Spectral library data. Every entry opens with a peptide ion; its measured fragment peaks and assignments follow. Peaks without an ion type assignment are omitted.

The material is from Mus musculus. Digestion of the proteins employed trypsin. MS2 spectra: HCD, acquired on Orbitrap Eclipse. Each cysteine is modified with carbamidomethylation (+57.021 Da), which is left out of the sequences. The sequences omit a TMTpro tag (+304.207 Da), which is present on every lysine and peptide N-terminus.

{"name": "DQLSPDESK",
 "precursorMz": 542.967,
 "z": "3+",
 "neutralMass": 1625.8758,
 "peak_list": [[185.0921, 20, "int(SP)"], [213.0872, 33, "int(PD)"], [305.2148, 22, "whole tag"], [342.1297, 15, "int(PDE)"], [420.2417, 42, "b1"], [440.2410, 26, "y5^2"], [451.3202, 80, "y1"], [520.3052, 14, "a2"], [538.3523, 56, "y2"], [548.3002, 100, "b2"], [633.3893, 22, "a3"], [661.3846, 53, "b3"], [667.3952, 43, "y3"], [730.4061, 19, "b4-H2O"], [748.4166, 46, "b4"], [782.4218, 55, "y4"], [879.4747, 38, "y5"]]}
Confidence in the match: 0.99